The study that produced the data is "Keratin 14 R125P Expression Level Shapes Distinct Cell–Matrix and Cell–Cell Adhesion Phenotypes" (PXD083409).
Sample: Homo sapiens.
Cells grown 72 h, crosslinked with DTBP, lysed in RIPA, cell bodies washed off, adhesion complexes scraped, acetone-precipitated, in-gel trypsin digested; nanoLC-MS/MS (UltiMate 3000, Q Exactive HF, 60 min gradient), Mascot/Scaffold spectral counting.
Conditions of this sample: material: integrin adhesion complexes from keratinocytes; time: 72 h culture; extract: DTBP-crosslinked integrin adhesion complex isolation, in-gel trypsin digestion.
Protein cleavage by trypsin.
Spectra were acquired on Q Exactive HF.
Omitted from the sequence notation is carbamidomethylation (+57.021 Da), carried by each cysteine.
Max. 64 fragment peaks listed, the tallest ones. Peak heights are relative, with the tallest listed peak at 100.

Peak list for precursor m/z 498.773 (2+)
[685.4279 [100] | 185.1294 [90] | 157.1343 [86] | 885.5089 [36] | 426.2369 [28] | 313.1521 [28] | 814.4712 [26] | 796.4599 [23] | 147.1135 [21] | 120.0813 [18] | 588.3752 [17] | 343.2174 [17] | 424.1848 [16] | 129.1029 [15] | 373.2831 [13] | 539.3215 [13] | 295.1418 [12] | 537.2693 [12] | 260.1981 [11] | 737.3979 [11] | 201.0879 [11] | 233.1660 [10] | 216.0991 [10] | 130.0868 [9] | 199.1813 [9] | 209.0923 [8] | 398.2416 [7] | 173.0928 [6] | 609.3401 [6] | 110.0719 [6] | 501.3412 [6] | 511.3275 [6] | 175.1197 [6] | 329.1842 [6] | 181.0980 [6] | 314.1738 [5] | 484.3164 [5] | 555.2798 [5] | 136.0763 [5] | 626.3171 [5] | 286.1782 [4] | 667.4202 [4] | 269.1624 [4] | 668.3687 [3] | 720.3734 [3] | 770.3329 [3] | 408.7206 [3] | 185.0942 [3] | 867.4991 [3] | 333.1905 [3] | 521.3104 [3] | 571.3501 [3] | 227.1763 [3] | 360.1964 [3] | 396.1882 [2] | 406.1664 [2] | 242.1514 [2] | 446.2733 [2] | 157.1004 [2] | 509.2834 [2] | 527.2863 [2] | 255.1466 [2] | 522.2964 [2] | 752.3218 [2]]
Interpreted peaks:
  147.1135 y1 +K
  555.2798 y5
  796.4599 y7 +IK
  867.4991 y8 +A
  201.0879 b2 +EA
  314.1738 b3 +I
  129.1029 y1-H2O
  130.0868 y1-NH3
  537.2693 y5-H2O
  173.0928 a2
  286.1782 a3
  136.0763 Y immonium
Sequence: EAIKGTYSK [highly likely, 90%]
Formula: C44H73N11O15
Calculated monoisotopic mass: 995.5288 Da
Matched intensity: 15%
Bonds covered: 5 of 8
Protein: Synaptojanin-1 (SYNJ1, O43426)
Protein's organism: Homo sapiens
Residues the ladder does not order: G5-S8